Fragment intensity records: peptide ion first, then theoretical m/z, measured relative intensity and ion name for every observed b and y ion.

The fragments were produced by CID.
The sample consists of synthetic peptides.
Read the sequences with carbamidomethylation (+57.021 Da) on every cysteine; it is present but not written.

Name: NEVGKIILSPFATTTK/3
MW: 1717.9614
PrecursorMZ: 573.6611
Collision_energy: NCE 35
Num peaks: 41
175.108 3 y3++
244.093 114 b2
248.160 3 y2
261.150 3 y5++
264.642 1 b5++
321.184 1 b6++
343.161 88 b3
349.208 11 y3
377.727 34 b7++
383.211 469 y7++
400.183 7 b4
426.727 258 y8++
434.269 54 b8++
450.256 26 y4
477.785 189 b9++
483.269 57 y9++
521.293 42 y5
526.311 25 b10++
528.278 21 b5
596.353 15 y11++
599.845 9 b11++
635.364 18 b12++
641.362 43 b6
660.400 13 y12++
668.361 49 y6
685.888 13 b13++
688.911 399 y13++
736.411 9 b14++
738.445 999 y14++
754.446 88 b7
765.414 382 y7
786.935 9 b15++
802.967 34 y15++
852.446 172 y8
867.530 95 b8
954.562 131 b9
965.530 57 y9
1078.614 3 y10
1191.698 3 y11
1198.683 1 b11
1376.815 1 y13

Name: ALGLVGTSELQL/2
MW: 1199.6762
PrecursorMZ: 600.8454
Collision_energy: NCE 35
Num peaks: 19
185.128 21 b2
242.150 244 b3
260.160 155 y2
355.234 348 b4
373.245 144 y3
454.302 999 b5
502.287 127 y4
511.324 117 b6
589.319 337 y5
612.372 303 b7
690.367 60 y6
699.404 146 b8
747.388 744 y7
828.446 403 b9
846.457 382 y8
941.530 521 b10
959.541 31 y9
1016.562 11 y10
1069.589 646 b11

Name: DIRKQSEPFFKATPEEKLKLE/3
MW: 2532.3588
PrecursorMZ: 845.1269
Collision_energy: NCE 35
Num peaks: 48
257.161 6 b4++
261.145 24 y2
321.190 4 b5++
380.234 9 y6++
385.219 47 b3
389.239 83 y3
429.227 22 b7++
477.754 11 b8++
493.282 39 y8++
502.324 66 y4
513.314 33 b4
551.288 64 b9++
579.324 57 y10++
624.822 155 b10++
630.419 108 y5
641.373 46 b5
643.372 60 y11++
688.870 492 b11++
724.388 445 b12++
728.405 75 b6
759.461 168 y6
774.912 999 b13++
790.440 954 y13++
823.438 619 b14++
857.448 469 b7
887.960 129 b15++
888.504 104 y7
903.488 43 y15++
952.481 221 b16++
954.500 21 b8
985.556 768 y8
1016.529 365 b17++
1073.071 293 b18++
1075.081 93 y18++
1086.604 288 y9
1101.569 228 b9
1137.118 264 b19++
1157.641 366 y10
1193.660 20 b20++
1209.673 5 y20++
1248.637 128 b10
1285.736 84 y11
1376.732 36 b11
1432.805 24 y12
1447.769 12 b12
1548.817 14 b13
1579.873 5 y13
1676.926 2 y14

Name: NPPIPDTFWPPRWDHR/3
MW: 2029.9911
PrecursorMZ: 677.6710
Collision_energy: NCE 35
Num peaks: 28
212.103 50 b2
214.106 11 y3++
307.146 11 y4++
309.156 6 b3
312.178 376 y2
385.196 13 y5++
422.240 94 b4
427.205 26 y3
482.249 59 y7++
519.293 15 b5
575.289 55 y8++
613.284 88 y4
634.320 112 b6
699.347 110 y10++
709.864 26 b12++
735.367 40 b7
756.860 38 y11++
769.385 36 y5
802.904 39 b13++
805.387 999 y12++
860.418 284 b14++
861.929 100 y13++
866.438 27 y6
882.436 33 b8
1068.515 35 b9
1165.568 7 b10
1296.638 1 y9
1719.828 3 b14

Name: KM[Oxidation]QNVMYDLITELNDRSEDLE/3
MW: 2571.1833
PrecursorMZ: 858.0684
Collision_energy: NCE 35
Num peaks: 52
261.145 17 y2
276.138 4 b2
309.157 2 b5++
376.171 20 y3
404.196 4 b3
432.191 4 y7++
456.209 8 b7++
489.212 8 y8++
505.214 15 y4
513.723 12 b8++
518.239 17 b4
545.754 7 y9++
570.265 23 b9++
592.246 36 y5
610.276 15 y10++
617.308 16 b5
626.807 39 b10++
660.799 17 y11++
677.331 38 b11++
717.341 41 y12++
741.852 62 b12++
748.347 56 y6
748.348 56 b6
773.883 7 y13++
798.394 97 b13++
831.397 61 y14++
863.374 17 y7
911.411 12 b7
912.929 31 y15++
912.929 31 b15++
977.417 81 y8
978.449 48 y16++
990.979 250 b16++
1026.438 35 b8
1027.983 159 y17++
1034.495 122 b17++
1085.004 88 y18++
1090.501 68 y9
1099.017 277 b18++
1139.522 64 b9
1149.034 74 y19++
1156.530 999 b19++
1213.072 444 b20++
1219.544 21 y10
1252.606 29 b10
1320.591 17 y11
1353.654 8 b11
1433.675 7 y12
1482.697 3 b12
1546.760 1 y13
1824.850 1 y15
1824.851 1 b15

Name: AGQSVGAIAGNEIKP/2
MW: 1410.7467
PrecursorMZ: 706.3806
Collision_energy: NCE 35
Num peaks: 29
244.166 117 y2
257.124 18 b3
344.156 18 b4
357.250 36 y3
421.243 5 y8++
443.225 69 b5
485.272 40 y10++
486.292 37 y4
500.246 18 b6
571.283 60 b7
600.335 39 y5
642.351 46 y13++
648.849 217 b14++
657.357 239 y6
670.862 14 y14++
684.367 202 b8
728.394 219 y7
755.405 173 b9
812.426 34 b10
841.478 98 y8
912.515 51 y9
926.469 38 b11
969.536 400 y10
1055.512 103 b12
1068.605 36 y11
1155.637 37 y12
1168.596 999 b13
1283.695 1 y13
1296.691 146 b14

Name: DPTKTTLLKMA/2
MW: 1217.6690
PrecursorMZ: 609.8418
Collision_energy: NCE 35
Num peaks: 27
213.087 20 b2
221.095 51 y2
272.142 8 b5++
288.183 11 y5++
314.135 39 b3
338.707 37 y6++
349.190 90 y3
379.208 16 b7++
389.231 345 y7++
442.230 57 b4
453.278 34 y8++
462.274 75 y4
499.798 120 b9++
543.277 212 b5
552.328 999 y10++
565.318 558 b10++
575.359 88 y5
644.325 27 b6
676.406 47 y6
757.409 82 b7
777.454 107 y7
870.493 259 b8
905.549 49 y8
998.588 93 b9
1006.597 18 y9
1103.649 4 y10
1129.629 4 b10

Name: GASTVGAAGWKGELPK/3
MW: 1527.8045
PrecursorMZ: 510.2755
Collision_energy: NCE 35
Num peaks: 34
147.113 1 y1
179.128 4 y3++
216.098 27 b3
244.166 6 y2
272.160 7 y5++
317.146 20 b4
336.208 24 y6++
357.250 12 y3
416.214 237 b5
429.248 26 y7++
457.758 51 y8++
473.235 22 b6
486.292 91 y4
493.277 84 y9++
493.756 84 b11++
522.267 1 b12++
528.795 70 y10++
543.314 45 y5
544.273 16 b7
557.306 999 y11++
586.788 10 b13++
606.840 609 y12++
615.310 18 b8
643.330 17 b14++
657.364 392 y13++
671.409 10 y6
672.331 35 b9
691.857 44 b15++
700.880 686 y14++
736.399 14 y15++
857.488 4 y7
858.410 13 b10
914.509 2 y8
986.505 1 b11

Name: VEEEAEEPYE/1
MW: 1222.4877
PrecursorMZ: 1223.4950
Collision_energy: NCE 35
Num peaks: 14
358.161 20 b3
408.177 52 y3
487.203 28 b4
537.219 122 y4
558.241 52 b5
666.262 43 y5
687.283 146 b6
737.299 28 y6
816.326 999 b7
866.341 34 y7
913.379 49 b8
995.384 43 y8
1076.442 375 b9
1124.427 4 y9

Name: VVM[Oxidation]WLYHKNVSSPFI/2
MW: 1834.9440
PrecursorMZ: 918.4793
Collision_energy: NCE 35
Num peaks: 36
279.170 77 y2
346.180 140 b3
376.223 868 y3
446.250 18 y8++
463.255 245 y4
473.236 36 b7++
532.259 174 b4
537.284 57 b8++
550.287 124 y5
594.305 50 b9++
596.311 18 y10++
643.839 69 b10++
645.343 202 b5
649.356 51 y6
652.854 26 y11++
687.355 71 b11++
730.871 205 b12++
745.893 170 y12++
763.398 125 y7
779.398 175 b13++
808.406 244 b6
819.411 281 y13++
852.932 291 b14++
868.945 257 y14++
891.493 999 y8
945.465 263 b7
1028.552 581 y9
1073.560 225 b8
1187.603 92 b9
1191.616 558 y10
1286.671 533 b10
1304.700 142 y11
1373.703 203 b11
1460.735 718 b12
1490.779 162 y12
1637.814 17 y13

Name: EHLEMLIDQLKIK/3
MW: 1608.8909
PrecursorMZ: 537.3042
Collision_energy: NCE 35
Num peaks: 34
147.113 1 y1
251.192 2 y4++
260.197 44 y2
267.109 68 b2
315.221 97 y5++
372.734 135 y6++
377.184 17 b6++
380.193 29 b3
388.292 56 y3
429.276 141 y7++
433.726 8 b7++
485.818 46 y8++
491.239 69 b8++
501.376 89 y4
509.235 39 b4
551.339 141 y9++
555.268 9 b9++
611.810 7 b10++
615.860 384 y10++
629.434 72 y5
640.276 42 b5
672.402 999 y11++
675.858 23 b11++
732.400 102 b12++
740.931 33 y12++
744.461 289 y6
753.360 135 b6
857.545 72 y7
866.444 38 b7
970.630 2 y8
981.471 22 b8
1109.530 5 b9
1222.614 11 b10
1350.709 1 b11